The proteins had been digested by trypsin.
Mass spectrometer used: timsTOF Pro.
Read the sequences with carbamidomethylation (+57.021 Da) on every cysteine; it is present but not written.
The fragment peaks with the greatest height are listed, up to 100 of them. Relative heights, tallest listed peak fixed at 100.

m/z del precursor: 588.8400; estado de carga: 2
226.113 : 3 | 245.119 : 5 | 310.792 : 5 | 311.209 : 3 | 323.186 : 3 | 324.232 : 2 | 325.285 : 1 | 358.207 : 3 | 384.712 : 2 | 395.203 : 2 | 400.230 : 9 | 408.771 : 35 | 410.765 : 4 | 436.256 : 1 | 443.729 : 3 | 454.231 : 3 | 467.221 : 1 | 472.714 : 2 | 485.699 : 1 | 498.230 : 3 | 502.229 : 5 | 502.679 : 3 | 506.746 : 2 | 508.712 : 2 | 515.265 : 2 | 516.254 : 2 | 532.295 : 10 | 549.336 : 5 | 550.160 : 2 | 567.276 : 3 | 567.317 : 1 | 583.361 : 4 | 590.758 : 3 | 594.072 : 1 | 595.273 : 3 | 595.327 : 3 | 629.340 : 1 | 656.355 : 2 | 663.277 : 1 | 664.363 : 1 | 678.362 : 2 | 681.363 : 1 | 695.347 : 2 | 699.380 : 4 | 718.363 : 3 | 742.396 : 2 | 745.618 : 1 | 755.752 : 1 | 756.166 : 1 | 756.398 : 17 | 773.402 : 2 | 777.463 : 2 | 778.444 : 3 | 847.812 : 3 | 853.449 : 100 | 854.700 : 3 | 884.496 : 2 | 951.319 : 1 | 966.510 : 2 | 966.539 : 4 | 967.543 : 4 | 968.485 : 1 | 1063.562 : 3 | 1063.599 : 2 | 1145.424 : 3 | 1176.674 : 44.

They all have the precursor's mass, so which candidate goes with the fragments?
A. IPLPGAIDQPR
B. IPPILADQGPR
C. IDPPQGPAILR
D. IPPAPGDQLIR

Answer: A
b and y ions with a match: 11 for A, 4 for B, 2 for C and 3 for D.

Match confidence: 99%
Identified fragments: b3 324.232 | y3 400.230 | int(PLPGA) 436.256 | int(IDQP) 454.231 | y4-NH3 498.230 | y4 515.265 | y10^2+ 532.295 | b6 549.336 | y6-H2O 681.363 | y6 699.380 | y7 756.398 | b8 777.463 | y8 853.449 | y9 966.539 | y9 isotope 967.543 | y10 1063.599 | prec 1176.674